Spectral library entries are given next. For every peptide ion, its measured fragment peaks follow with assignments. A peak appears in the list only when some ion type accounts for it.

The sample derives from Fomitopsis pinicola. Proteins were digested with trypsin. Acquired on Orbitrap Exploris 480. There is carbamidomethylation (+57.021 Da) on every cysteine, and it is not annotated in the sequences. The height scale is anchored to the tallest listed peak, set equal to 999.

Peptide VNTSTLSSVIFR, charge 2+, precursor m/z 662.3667
120.081	999	immonium F
175.120	727	y1
214.119	343	b2
708.405	720	y6
922.538	641	y8
1009.567	864	y9
1110.622	821	y10
Conf.: 0.99

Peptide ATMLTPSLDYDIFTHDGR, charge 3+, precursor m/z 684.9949
120.081	741	immonium F
136.076	637	immonium Y
145.097	330	a2
173.092	243	b2
175.119	266	y1
232.141	408	y2
286.121	999	b3-H2O
304.135	291	b3
347.169	265	y3
413.203	383	int. PSLD
484.227	252	y4
585.277	476	y5
732.346	742	y6
768.361	956	y13 2+
818.878	472	y14 2+
845.424	511	y7
960.451	529	y8
1123.519	583	y9
1238.546	578	y10
1351.637	290	y11
Conf.: 0.99

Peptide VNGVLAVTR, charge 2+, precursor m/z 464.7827
175.119	545	y1
214.119	259	b2
271.141	381	b3
446.277	481	y4
559.355	999	y5
715.442	550	y7
829.497	277	y8
Conf.: 0.99